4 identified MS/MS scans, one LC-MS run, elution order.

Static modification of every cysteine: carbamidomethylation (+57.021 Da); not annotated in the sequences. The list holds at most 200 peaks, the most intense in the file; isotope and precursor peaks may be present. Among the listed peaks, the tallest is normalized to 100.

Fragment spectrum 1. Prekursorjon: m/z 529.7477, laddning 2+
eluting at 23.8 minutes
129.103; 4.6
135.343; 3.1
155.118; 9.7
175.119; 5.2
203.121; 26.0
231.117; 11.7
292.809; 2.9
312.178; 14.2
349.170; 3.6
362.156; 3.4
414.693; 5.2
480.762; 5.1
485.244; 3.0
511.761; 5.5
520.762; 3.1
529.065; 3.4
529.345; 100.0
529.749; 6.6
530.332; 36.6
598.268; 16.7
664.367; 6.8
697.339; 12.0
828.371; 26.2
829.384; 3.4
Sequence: VMMVNGDHR
Chance of being right: 0.99
Modified residues: none
Bonds covered: 5 of 8
From protein: Histone-lysine N-methyltransferase EZH2 (EZH2, Q15910)
Organism: Homo sapiens
Order not fixed by the main ion series: V1-M2, N5-D7
What each peak is: 828.37 y7, 203.12 a2, 598.27 y5, 312.18 y2, 697.34 y6, 231.12 b2, 529.75 prec^2+, 175.12 y1, 414.69 y7^2+, 349.17 y6^2+, 362.16 b3

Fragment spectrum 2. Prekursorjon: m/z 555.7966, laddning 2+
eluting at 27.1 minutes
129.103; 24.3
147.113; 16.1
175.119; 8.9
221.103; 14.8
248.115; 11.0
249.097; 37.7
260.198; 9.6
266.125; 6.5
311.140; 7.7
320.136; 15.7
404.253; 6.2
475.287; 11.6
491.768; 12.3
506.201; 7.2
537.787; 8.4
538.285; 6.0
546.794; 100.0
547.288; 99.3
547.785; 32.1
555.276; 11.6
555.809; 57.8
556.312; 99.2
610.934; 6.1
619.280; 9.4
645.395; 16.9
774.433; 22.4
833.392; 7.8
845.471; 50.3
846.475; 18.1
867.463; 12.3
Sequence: QHAEGIAGSLK
Chance of being right: 0.99
Modified residues: none
Bonds covered: 8 of 10
From protein: Protein Jumonji (JARID2, Q92833)
Organism: Homo sapiens
Order not fixed by the main ion series: G5-I6, G8-S9
What each peak is: 546.79 prec-H2O^2+, 547.29 prec-NH3^2+, 845.47 y9, 249.10 b2-NH3, 547.79 prec-NH3^2+ M+1, 129.10 y1-H2O, 774.43 y8, 846.48 y9 M+1, 645.40 y7, 147.11 y1, 320.14 b3-NH3, 491.77 y10^2+, 475.29 y5, 248.12 b2-H2O, 260.20 y2, 619.28 b6-NH3, 833.39 b9-H2O, 506.20 b5-NH3, 266.13 b2, 404.25 y4

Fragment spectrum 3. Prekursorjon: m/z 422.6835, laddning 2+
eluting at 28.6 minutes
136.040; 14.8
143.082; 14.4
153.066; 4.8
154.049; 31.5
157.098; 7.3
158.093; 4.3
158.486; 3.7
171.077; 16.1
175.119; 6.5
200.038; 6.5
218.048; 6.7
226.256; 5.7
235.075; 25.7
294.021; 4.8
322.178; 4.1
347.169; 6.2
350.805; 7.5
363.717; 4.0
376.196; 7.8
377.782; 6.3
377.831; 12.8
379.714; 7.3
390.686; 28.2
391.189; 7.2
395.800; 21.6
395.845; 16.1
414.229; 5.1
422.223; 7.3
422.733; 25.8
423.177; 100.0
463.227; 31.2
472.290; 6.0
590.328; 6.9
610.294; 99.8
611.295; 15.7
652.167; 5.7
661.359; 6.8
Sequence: SM[+15.9949]FSSNR
Chance of being right: 0.99
Modified residues: oxidation on M2
Bonds covered: 4 of 6
From protein: Histone-lysine N-methyltransferase EZH2 (EZH2, Q15910)
Organism: Homo sapiens
Order not fixed by the main ion series: S1-M2, S5-N6
What each peak is: 610.29 y5, 463.23 y4, 390.69 prec-CH4SO^2+, 235.08 b2, 171.08 b2-CH4SO, 611.30 y5 M+1, 376.20 y3, 391.19 prec-CH4SO^2+ M+1, 175.12 y1, 158.09 y1-NH3

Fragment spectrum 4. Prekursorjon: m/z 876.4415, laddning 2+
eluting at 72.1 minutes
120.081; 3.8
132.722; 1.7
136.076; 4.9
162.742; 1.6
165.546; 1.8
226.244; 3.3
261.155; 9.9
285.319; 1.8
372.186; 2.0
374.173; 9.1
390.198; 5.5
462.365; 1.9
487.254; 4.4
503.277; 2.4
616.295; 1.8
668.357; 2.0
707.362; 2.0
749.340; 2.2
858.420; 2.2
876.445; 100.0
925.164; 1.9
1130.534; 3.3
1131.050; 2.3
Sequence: QLSTGEELYIIDENK
Chance of being right: 0.90
Modified residues: none
Bonds covered: 5 of 14
From protein: LIM/homeobox protein Lhx1 (LHX1, P48742)
Organism: Homo sapiens
Order not fixed by the main ion series: Q1-G5, E7-L8, Y9-D12, N14-K15
What each peak is: 876.45 prec^2+, 261.16 y2, 390.20 y3, 136.08 immonium Y, 487.25 b5, 858.42 b8, 372.19 y3-H2O, 616.30 b6

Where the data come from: Derived from Homo sapiens. Sample details: strain: HUVEC; material: endothelial cell lysate; extract: EZH2 immunoprecipitate; treatment: GSNO; dose: 100 µM. The digest was prepared with trypsin. Measured on Orbitrap Exploris 240 (HCD).